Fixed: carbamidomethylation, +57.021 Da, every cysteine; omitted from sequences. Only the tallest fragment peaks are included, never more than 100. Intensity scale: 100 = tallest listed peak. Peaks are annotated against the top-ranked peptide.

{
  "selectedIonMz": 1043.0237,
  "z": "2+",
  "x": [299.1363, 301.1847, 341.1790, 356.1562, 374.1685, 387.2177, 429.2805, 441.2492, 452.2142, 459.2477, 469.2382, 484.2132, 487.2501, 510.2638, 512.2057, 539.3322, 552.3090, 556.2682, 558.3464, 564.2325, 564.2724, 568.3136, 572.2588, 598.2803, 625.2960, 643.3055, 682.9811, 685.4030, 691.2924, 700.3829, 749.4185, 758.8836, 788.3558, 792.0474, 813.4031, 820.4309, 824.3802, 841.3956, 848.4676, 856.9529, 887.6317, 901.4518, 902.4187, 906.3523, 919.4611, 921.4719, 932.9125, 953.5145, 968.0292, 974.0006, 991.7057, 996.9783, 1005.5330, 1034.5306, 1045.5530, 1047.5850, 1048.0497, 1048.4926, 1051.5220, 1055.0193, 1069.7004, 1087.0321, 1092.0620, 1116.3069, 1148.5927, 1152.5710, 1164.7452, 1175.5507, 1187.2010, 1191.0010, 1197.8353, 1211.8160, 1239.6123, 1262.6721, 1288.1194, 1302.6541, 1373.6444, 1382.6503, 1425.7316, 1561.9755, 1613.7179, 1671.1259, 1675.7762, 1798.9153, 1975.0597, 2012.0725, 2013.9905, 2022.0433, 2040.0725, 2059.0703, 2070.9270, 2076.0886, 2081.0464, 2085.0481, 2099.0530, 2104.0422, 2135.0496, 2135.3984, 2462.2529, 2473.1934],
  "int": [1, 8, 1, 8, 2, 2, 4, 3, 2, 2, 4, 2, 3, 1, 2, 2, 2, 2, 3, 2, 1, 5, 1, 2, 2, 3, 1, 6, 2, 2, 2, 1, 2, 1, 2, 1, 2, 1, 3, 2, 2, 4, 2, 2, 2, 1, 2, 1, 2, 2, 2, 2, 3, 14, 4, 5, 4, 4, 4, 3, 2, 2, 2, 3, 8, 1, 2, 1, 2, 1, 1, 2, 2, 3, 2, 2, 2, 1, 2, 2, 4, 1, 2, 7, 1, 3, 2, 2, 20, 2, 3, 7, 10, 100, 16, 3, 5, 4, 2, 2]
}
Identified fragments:
| m/z | ion |
|---|---|
| 301.1847 | y3 +PGK |
| 429.2805 | y4 +K |
| 685.4030 | y6 +QQ |
| 848.4676 | y7 +Y |
| 1034.5306 | y8 +W |
| 1148.5927 | y9 +N |
| 1798.9153 | y15 |
| 2013.9905 | y17 +SQ |
| 374.1685 | b4 |
| 487.2501 | b5 +I |
| 824.3802 | b8 +SSY |
| 1051.5220 | b10 +LN |
| 356.1562 | b4-H2O |
| 469.2382 | b5-H2O |
| 556.2682 | b6-H2O |
| 643.3055 | b7-H2O |
| 919.4611 | b9-H2O |
| 1382.6503 | b12-H2O |
| 2085.0481 | precursor |
What it could be:
1. ASQSISSYLNWYQQKPGK 0.99
Modified residues: none | Monoisotopic mass: 2084.0327 Da | Error: +0.1 ppm | Bonds covered: 11 of 17 | Neutral mass: 2084.033 Da | Order taken from the database: S2-Q3, S6-Y8, P16-K18

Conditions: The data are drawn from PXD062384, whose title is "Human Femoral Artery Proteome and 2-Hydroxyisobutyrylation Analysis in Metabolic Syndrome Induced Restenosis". Species of origin: Homo sapiens. Protease used: trypsin. Instrument for these spectra: timsTOF Pro. Where isotope peaks gave a fragment's charge, it was converted to its singly charged m/z.